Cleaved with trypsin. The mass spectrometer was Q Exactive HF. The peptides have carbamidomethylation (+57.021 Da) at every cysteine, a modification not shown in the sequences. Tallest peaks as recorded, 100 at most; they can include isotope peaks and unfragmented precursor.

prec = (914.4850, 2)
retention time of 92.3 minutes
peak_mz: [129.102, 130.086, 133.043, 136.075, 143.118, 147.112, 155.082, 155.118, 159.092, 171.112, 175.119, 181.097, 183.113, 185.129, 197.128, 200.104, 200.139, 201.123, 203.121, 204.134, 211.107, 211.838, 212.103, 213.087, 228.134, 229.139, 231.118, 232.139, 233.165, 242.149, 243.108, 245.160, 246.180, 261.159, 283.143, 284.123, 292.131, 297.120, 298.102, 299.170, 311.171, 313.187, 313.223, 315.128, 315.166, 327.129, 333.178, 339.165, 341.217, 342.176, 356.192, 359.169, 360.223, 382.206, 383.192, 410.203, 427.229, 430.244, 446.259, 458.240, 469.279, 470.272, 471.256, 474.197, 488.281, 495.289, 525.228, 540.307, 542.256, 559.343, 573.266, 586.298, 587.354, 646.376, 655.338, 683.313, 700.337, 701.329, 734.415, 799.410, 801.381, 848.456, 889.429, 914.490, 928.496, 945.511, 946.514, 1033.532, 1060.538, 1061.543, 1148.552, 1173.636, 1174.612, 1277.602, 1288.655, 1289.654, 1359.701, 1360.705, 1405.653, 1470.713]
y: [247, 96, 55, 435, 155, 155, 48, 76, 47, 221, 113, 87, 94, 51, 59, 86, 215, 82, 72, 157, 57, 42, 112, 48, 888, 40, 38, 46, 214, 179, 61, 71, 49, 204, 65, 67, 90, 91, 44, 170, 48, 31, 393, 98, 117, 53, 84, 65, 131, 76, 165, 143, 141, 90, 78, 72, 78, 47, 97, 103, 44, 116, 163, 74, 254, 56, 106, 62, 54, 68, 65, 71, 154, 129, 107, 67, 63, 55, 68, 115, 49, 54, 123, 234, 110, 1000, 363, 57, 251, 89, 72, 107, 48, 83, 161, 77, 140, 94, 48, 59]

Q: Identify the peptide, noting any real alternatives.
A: {"IGGLQADIDPNFVQNVK": "near certain, 99%"}

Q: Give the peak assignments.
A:
147.112,y1+
246.180,y2+
360.223,y3+
488.281,y4+
587.354,y5+
734.415,y6+
848.456,y7+
945.511,y8+
1060.538,y9+
1173.636,y10+
1288.655,y11+
1359.701,y12+
171.112,b2+
228.134,b3+
341.217,b4+
469.279,b5+
540.307,b6+
655.338,b7+
129.102,y1-H2O+
130.086,y1-NH3+
470.272,y4-H2O+
471.256,y4-NH3+
928.496,y8-NH3+
1470.713,y13-NH3+
143.118,a2+
200.139,a3+
313.223,a4+
200.104,internal QA
212.103,internal PN
213.087,internal DP
242.149,internal LQ
243.108,internal QN
299.170,internal GLQ
313.187,internal LQA
315.128,internal QAD
327.129,internal DPN
342.176,internal VQN
356.192,internal GGLQ
359.169,internal PNF
458.240,internal PNFV
474.197,internal DPNF
586.298,internal PNFVQ
700.337,internal PNFVQN
229.139,b3+ isotope
946.514,y8+ isotope
1061.543,y9+ isotope
1289.654,y11+ isotope
1360.705,y12+ isotope

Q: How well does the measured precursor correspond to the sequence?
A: Theoretical m/z 914.4836; mass error +1.5 ppm.

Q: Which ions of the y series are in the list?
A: y1, y2, y3, y4, y5, y6, y7, y8, y9, y10, y11 and y12.